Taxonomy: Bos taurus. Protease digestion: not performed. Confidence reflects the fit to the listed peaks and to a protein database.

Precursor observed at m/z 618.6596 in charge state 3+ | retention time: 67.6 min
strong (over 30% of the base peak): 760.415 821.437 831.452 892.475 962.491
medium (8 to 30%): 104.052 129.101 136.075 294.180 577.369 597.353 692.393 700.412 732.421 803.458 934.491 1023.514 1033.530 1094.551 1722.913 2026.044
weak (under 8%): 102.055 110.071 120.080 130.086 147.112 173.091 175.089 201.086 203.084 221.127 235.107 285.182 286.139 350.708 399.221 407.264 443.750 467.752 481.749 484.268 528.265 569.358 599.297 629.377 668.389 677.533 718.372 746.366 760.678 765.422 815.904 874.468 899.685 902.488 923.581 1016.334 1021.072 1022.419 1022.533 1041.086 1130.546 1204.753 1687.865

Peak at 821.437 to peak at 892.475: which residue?
The match is alanine (A): gap 71.038, residue mass 71.037.

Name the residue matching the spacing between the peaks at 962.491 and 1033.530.
The gap amounts to 71.039; the matching residue is alanine (A) at residue mass 71.037.

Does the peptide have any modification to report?
Negative.

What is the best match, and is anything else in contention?
* MPRVIYAMAEDGLLFK | 99%

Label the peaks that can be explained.
| m/z | ion |
|---|---|
| 102.06 | E immonium |
| 104.05 | M immonium |
| 120.08 | F immonium |
| 129.10 | y(1)-H2O |
| 130.09 | y(1)-NH3 |
| 136.08 | Y immonium |
| 147.11 | y(1) |
| 173.09 | internal AE-CO |
| 175.09 | internal AM-CO |
| 201.09 | internal AE |
| 203.08 | internal AM |
| 235.11 | internal YA |
| 286.14 | internal DGL |
| 294.18 | y(2) |
| 399.22 | internal DGLL |
| 407.26 | y(3) |
| 481.75 | b(8)²⁺ |
| 484.27 | b(4) |
| 569.36 | a(5) |
| 577.37 | y(5) |
| 597.35 | b(5) |
| 629.38 | internal PRVIY |
| 692.39 | y(6) |
| 700.41 | internal PRVIYA |
| 732.42 | a(6) |
| 760.42 | b(6) |
| 803.46 | a(7) |
| 821.44 | y(7) |
| 831.45 | b(7) |
| 874.47 | y(8)-H2O |
| 892.48 | y(8) |
| 934.49 | a(8) |
| 962.49 | b(8) |
| 1023.51 | y(9) |
| 1033.53 | b(9) |
| 1094.55 | y(10) |
| 1722.91 | y(15) |